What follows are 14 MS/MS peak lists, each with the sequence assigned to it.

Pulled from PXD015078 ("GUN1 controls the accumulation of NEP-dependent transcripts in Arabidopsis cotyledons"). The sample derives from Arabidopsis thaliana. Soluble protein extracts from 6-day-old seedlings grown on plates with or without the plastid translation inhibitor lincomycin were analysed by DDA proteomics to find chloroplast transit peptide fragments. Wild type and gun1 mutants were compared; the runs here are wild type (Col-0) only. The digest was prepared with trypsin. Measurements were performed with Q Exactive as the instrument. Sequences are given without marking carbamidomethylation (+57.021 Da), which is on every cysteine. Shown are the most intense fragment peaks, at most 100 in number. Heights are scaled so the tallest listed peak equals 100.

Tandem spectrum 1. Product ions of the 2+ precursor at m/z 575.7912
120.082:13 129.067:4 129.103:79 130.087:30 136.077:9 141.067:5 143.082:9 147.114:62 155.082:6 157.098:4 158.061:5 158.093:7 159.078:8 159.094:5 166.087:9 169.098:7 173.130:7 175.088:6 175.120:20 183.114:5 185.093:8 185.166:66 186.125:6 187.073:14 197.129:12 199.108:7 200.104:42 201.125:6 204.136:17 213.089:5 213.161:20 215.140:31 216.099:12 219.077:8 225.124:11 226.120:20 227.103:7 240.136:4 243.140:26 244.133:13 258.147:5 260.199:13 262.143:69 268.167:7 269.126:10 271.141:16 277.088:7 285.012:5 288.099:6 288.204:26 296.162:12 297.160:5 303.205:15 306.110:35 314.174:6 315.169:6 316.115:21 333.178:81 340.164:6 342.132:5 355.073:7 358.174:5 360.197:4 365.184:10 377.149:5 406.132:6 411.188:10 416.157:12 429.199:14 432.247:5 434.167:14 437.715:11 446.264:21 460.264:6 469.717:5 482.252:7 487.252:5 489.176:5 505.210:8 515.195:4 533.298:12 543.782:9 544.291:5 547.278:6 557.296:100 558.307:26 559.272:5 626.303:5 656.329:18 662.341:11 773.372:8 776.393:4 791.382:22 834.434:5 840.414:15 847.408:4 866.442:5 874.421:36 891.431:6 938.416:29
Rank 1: LVM[Oxidation]EETEVGK (99%)
Ions assigned: 129.10 y1-H2O; 185.17 a2; 147.11 y1; 874.42 y8-CH4SO; 130.09 y1-NH3; 938.42 y8; 791.38 y7; 213.16 b2; 204.14 y2; 303.21 y3; 533.30 y5; 662.34 y6; 437.72 y8-CH4SO²⁺; 773.37 y7-H2O; 406.13 M[Oxidation]EE internal; 186.13 y2-H2O; 469.72 y8²⁺; 432.25 y4; 258.15 y5-H2O²⁺; 360.20 b3

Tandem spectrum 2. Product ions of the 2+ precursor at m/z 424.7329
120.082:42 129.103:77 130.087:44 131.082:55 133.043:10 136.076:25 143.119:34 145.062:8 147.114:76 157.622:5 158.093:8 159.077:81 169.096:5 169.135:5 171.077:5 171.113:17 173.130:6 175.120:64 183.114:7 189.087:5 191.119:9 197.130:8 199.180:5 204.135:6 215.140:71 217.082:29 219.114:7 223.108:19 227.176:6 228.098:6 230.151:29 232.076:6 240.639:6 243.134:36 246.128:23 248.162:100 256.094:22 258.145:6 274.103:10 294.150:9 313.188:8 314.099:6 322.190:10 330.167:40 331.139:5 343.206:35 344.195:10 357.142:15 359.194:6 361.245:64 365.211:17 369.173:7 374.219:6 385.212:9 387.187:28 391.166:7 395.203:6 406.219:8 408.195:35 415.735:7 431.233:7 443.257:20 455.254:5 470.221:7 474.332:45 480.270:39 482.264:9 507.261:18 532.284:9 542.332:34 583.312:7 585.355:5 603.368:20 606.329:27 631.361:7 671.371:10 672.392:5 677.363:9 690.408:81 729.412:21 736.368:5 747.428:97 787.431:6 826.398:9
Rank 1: LEVVNM[Oxidation]K (98%)
Ions assigned: 129.10 y1-H2O; 147.11 y1; 215.14 a2; 130.09 y1-NH3; 243.13 b2; 408.20 y3; 542.33 y5-CH4SO; 230.15 y2-CH4SO; 606.33 y5; 507.26 y4; 344.20 y3-CH4SO; 671.37 y6-CH4SO; 294.15 y2; 391.17 y3-NH3

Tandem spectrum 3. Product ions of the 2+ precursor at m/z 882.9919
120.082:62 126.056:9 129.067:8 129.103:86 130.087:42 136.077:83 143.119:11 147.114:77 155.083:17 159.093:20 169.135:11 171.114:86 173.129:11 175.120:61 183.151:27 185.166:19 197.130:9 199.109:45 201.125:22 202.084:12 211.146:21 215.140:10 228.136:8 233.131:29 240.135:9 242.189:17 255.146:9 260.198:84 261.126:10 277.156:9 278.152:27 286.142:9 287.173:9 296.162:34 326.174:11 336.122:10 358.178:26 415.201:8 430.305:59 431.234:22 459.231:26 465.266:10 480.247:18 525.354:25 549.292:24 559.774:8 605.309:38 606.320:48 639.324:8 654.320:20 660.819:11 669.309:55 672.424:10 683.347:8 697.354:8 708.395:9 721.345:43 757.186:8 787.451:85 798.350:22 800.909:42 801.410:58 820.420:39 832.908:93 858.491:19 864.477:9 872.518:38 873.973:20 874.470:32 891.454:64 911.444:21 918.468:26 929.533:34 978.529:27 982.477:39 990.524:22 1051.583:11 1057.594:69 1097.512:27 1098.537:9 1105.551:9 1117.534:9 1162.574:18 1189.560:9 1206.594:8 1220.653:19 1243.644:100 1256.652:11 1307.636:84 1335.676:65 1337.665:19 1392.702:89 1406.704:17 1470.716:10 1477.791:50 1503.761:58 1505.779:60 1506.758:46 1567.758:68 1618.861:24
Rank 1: RGVLVFDAAQYDGILK (99%)
Ions assigned: 1392.70 b13; 129.10 y1-H2O; 787.45 b7; 260.20 y2; 136.08 immonium Y; 147.11 y1; 1057.59 b10; 1335.68 b12; 120.08 immonium F; 1505.78 b14; 430.31 y4; 1477.79 a14; 130.09 y1-NH3; 929.53 b9; 874.47 prec-NH3²⁺; 978.53 y9; 525.35 b5; 1618.86 b15; 858.49 b8; 1220.65 b11; 242.19 y2-H2O; 336.12 YDG internal; 465.27 b9²⁺; 672.42 b6; 286.14 DGI internal; 708.40 y6

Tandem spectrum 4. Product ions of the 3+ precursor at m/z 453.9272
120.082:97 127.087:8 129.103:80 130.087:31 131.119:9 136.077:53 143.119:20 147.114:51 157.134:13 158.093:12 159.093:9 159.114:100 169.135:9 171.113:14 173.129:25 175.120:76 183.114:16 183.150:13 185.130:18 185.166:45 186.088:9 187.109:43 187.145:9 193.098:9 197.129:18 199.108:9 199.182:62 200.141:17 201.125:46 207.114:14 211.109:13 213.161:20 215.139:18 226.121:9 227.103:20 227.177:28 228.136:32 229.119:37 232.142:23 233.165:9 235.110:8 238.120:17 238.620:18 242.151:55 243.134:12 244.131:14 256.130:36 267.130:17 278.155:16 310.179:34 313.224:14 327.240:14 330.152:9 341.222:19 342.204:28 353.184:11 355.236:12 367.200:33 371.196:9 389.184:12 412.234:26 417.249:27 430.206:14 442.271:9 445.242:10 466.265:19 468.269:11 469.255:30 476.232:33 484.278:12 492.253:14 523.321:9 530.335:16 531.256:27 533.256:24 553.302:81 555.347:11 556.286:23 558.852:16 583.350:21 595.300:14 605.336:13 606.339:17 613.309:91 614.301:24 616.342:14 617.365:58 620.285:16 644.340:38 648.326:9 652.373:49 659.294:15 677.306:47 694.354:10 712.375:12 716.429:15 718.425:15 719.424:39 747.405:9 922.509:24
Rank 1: GRTDTLVSIIER (90%)
Ions assigned: 175.12 y1; 617.37 y5; 644.34 b6; 531.26 b5; 417.25 y3; 530.34 y4; 716.43 y6; 616.34 a6; 430.21 b4; 158.09 b3²⁺

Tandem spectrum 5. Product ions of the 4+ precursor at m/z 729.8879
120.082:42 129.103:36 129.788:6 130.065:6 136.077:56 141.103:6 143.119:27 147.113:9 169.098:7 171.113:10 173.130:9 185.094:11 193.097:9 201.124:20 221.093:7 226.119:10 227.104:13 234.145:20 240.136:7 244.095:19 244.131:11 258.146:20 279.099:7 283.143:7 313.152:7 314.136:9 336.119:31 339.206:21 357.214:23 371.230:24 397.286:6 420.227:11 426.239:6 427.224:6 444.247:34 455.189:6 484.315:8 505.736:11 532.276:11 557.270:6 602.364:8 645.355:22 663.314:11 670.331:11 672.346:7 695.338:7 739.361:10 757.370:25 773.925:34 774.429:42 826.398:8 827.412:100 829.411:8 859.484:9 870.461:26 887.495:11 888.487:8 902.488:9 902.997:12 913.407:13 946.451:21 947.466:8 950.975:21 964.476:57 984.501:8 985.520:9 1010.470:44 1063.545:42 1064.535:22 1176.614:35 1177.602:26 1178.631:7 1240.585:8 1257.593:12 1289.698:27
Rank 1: DKLSPESLNESGISGIILVHPYFWSK (99%)
Ions assigned: 827.41 y6; 964.48 y7; 136.08 immonium Y; 1063.55 y8; 120.08 immonium F; 774.43 y13²⁺ M+1; 129.10 y1-H2O; 1176.61 y9; 773.93 y13²⁺; 444.25 b4; 1289.70 y10; 143.12 GI-CO internal; 870.46 b8; 757.37 b7; 371.23 ISGI internal; 357.21 b3; 645.36 y10²⁺; 339.21 b3-H2O; 946.45 y7-H2O; 258.15 SGI internal; 201.12 LS internal; 234.15 y2; 244.10 NE internal; 227.10 b2-NH3; 903.00 y16²⁺ M+1; 1257.59 b12; 185.09 SP internal; 420.23 y3; 532.28 y8²⁺; 244.13 b2; 670.33 b6; 171.11 GI internal; 226.12 b2-H2O; 739.36 b7-H2O; 902.49 y16²⁺; 314.14 SPE internal; 173.13 LS-CO internal; 147.11 y1; 1240.59 b12-NH3; 984.50 b9; 240.14 SGI-H2O internal; 557.27 b10²⁺; 427.22 b4-NH3; 426.24 b4-H2O

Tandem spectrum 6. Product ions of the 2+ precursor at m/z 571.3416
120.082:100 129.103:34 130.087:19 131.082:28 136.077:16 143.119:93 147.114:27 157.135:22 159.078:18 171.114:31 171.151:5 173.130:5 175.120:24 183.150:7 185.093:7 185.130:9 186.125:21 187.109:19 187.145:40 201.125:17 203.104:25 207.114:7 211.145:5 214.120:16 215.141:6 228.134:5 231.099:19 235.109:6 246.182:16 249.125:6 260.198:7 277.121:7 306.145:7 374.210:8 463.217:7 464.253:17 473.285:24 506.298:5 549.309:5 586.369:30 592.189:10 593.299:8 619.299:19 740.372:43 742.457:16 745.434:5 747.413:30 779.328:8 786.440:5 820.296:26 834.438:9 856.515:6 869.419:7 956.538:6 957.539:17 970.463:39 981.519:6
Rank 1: ALTNGVLGIQR (90%)
Ions assigned: 586.37 y5; 473.29 y4; 175.12 y1; 157.14 a2; 957.54 y9; 742.46 y7; 185.13 b2; 856.52 y8

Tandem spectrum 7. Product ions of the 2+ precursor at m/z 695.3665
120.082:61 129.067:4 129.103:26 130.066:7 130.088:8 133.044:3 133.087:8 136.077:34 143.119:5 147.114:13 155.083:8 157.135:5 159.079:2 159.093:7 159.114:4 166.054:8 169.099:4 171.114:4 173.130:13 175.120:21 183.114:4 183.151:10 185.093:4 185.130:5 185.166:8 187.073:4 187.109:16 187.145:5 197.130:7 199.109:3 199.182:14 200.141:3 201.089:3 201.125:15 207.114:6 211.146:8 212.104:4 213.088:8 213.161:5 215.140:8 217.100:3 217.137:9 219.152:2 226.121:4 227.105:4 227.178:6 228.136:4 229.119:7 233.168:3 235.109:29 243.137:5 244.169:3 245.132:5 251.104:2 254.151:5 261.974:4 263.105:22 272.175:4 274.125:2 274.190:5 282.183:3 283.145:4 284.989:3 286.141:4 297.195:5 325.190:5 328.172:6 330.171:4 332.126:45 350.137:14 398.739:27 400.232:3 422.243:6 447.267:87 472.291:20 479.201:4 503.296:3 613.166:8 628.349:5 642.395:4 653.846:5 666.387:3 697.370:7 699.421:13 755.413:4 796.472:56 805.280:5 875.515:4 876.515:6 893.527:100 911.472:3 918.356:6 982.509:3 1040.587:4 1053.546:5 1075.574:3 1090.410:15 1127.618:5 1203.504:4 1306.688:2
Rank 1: DFSFPPGGIPSLR (99%)
Ions assigned: 893.53 y9; 447.27 y9²⁺; 120.08 immonium F; 796.47 y8; 332.13 b3-H2O; 235.11 a2; 398.74 y8²⁺; 263.11 b2; 175.12 y1; 472.29 y4; 201.13 SL internal; 350.14 b3; 173.13 SL-CO internal; 699.42 y7; 183.15 IP-CO internal; 217.14 FP-CO internal; 155.08 PG internal; 211.15 IP internal; 422.24 PPGGI internal; 325.19 PGGI internal; 1127.62 y11; 143.12 GI-CO internal; 245.13 FP internal; 1040.59 y10; 171.11 GI internal; 642.40 y6; 228.14 GGI internal; 875.52 y9-H2O; 183.11 SL-H2O internal; 185.09 PS internal; 212.10 PGG internal; 479.20 b4-H2O

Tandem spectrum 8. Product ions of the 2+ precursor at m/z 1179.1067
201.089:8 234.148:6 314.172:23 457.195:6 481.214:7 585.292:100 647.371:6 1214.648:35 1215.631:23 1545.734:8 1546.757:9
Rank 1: EAILSANLSEDPNQDIQATLSK (90%)
Ions assigned: 1214.65 y11; 314.17 b3; 1545.73 y14; 201.09 b2; 647.37 y6; 234.15 y2

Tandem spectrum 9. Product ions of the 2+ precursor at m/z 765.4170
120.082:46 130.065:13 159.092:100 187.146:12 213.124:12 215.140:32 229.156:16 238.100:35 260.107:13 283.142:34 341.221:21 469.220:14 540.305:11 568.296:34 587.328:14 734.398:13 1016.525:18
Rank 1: TLMQLFPGQWVLP (90%)
Ions assigned: 159.09 immonium W; 120.08 immonium F; 283.14 PGQ internal; 215.14 b2; 1016.53 b9; 229.16 y2; 469.22 PGQW internal; 587.33 b5; 734.40 b6; 260.11 MQ internal; 187.15 a2

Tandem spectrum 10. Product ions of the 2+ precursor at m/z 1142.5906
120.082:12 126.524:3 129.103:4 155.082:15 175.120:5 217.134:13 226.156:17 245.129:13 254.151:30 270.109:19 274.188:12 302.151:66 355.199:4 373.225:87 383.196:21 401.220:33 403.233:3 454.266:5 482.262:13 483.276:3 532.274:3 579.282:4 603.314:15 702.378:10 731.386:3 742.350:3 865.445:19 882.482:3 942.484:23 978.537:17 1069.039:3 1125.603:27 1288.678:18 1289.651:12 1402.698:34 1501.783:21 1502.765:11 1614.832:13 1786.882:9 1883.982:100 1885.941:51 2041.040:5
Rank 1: FPGVPGDLVNYFLYVAEEVR (99%)
Ions assigned: 1883.98 y16; 373.23 a4; 302.15 b3; 1402.70 y11; 401.22 b4; 254.15 PGV internal; 1125.60 y9; 942.48 y16²⁺; 383.20 PGDL internal; 1501.78 y12; 270.11 PGD internal; 865.45 y7; 1288.68 y10; 978.54 y8; 603.31 y5; 155.08 PG internal; 1614.83 y13; 217.13 a2; 245.13 b2; 482.26 PGDLV internal; 120.08 immonium F; 274.19 y2; 702.38 y6; 1786.88 y15; 175.12 y1; 1069.04 y19²⁺; 882.48 b9; 403.23 y3; 532.27 y4

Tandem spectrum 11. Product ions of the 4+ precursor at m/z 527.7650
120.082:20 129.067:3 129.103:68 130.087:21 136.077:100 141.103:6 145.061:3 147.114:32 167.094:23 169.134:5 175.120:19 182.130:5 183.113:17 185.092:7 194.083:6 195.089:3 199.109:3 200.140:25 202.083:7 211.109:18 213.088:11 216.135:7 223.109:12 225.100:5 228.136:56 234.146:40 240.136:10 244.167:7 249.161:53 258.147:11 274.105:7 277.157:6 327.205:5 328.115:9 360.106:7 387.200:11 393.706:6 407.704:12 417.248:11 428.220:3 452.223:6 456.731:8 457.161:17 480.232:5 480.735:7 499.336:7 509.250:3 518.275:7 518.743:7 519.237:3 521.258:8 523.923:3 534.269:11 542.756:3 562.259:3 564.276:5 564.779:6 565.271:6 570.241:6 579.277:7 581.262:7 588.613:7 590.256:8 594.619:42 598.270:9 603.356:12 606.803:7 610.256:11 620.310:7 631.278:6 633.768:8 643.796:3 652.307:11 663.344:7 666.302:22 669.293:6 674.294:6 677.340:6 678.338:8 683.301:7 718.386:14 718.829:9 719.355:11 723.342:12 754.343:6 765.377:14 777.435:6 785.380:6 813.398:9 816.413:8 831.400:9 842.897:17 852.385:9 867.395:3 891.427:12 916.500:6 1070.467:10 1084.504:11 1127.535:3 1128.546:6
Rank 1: VQVPDDEIKGDGHDSVAAQK (99%)
Ions assigned: 129.10 y1-H2O; 228.14 b2; 594.62 y17³⁺; 147.11 y1; 200.14 a2; 130.09 y1-NH3; 211.11 b2-NH3; 457.16 PDDE internal; 842.90 y16²⁺; 718.39 y7; 603.36 y6; 891.43 y17²⁺; 258.15 y2-NH3; 1084.50 y11; 417.25 y4; 719.36 y14-NH3²⁺; 328.12 PDD internal; 456.73 y9²⁺; 663.34 y13²⁺; 360.11 DDE internal; 606.80 y12²⁺; 570.24 PDDEI internal; 785.38 y15²⁺; 327.21 b3; 562.26 y16³⁺; 523.92 y15³⁺; 542.76 y11²⁺; 428.22 y8²⁺

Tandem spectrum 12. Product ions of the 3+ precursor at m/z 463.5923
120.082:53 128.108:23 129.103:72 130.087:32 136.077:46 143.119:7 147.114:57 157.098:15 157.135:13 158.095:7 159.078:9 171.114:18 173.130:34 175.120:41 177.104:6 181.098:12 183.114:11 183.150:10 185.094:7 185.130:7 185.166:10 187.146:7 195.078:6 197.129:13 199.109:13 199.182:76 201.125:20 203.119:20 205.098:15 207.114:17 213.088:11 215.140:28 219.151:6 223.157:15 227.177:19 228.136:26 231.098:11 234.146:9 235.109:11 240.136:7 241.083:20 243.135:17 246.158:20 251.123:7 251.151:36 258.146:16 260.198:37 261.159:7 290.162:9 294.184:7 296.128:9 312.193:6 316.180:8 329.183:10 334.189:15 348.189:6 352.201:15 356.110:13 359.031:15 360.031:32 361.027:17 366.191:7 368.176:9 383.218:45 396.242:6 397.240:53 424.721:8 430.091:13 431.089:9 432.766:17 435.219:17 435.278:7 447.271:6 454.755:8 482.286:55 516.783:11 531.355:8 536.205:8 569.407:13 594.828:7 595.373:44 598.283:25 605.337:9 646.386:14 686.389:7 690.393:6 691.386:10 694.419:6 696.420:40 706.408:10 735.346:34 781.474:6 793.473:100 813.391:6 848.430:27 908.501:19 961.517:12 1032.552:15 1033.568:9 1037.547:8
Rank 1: VTGVAILHYSNSK (99%)
Ions assigned: 129.10 y1-H2O; 147.11 y1; 136.08 immonium Y; 173.13 a2; 735.35 y6; 130.09 y1-NH3; 848.43 y7; 228.14 GVA internal; 598.28 y5; 201.13 b2; 435.22 y4; 258.15 b3; 1032.55 y9; 961.52 y8; 183.11 b2-H2O; 516.78 y9²⁺; 329.18 TGVA internal; 234.15 y2; 368.18 y6²⁺; 424.72 y7²⁺; 240.14 b3-H2O; 594.83 y11²⁺; 348.19 y3; 396.24 b8²⁺

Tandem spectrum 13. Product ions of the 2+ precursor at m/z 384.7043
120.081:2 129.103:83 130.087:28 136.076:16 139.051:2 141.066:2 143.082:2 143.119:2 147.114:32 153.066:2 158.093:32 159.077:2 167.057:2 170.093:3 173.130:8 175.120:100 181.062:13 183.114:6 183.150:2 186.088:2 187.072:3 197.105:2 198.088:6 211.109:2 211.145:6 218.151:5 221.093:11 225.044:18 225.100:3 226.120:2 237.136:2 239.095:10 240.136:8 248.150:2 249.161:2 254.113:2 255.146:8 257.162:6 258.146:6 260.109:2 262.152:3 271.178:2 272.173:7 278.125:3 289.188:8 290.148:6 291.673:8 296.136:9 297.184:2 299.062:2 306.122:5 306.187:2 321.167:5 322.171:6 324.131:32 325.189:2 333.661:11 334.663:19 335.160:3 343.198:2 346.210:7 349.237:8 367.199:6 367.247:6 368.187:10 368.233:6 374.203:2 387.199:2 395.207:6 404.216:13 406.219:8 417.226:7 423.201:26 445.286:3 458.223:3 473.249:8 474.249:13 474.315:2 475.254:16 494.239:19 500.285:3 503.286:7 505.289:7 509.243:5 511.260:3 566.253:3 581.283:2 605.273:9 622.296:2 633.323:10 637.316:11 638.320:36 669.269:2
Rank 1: [Acetyl]-GSHVAQK (95%)
Ions assigned: 129.10 y1-H2O; 147.11 y1; 324.13 b3; 130.09 y1-NH3; 423.20 b4; 494.24 b5; 296.14 a3; 605.27 b6-NH3; 291.67 y5²⁺; 346.21 y3; 258.15 y2-NH3; 395.21 a4; 257.16 y2-H2O; 306.12 b3-H2O; 187.07 b2; 159.08 a2; 622.30 b6

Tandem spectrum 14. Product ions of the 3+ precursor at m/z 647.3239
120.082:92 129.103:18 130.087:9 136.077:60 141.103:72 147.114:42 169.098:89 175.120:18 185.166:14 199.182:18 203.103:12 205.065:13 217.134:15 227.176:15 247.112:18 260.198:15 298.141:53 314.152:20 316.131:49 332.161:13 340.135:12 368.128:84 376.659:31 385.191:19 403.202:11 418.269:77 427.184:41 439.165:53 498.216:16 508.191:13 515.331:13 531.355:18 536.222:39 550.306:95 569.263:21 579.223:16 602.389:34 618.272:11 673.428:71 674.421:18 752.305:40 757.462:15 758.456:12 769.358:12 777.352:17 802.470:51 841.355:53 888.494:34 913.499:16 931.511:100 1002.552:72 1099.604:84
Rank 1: M[Oxidation]GYAPFSAPAEEAAISALK (99%)
Ions assigned: 931.51 y9; 550.31 y11²⁺; 120.08 immonium F; 169.10 AP internal; 368.13 b3; 1099.60 y11; 418.27 y4; 141.10 AP-CO internal; 1002.55 y10; 673.43 y7; 136.08 immonium Y; 439.17 b4; 841.36 b8; 298.14 PAE internal; 802.47 y8; 147.11 y1; 427.18 PAEE internal; 752.31 b7-H2O; 536.22 b5; 602.39 y6; 569.26 PAEEAA internal; 531.36 y5; 129.10 y1-H2O; 913.50 y9-H2O; 260.20 y2; 332.16 YAP internal; 205.07 b2; 340.14 a3; 403.20 APFS internal; 130.09 y1-NH3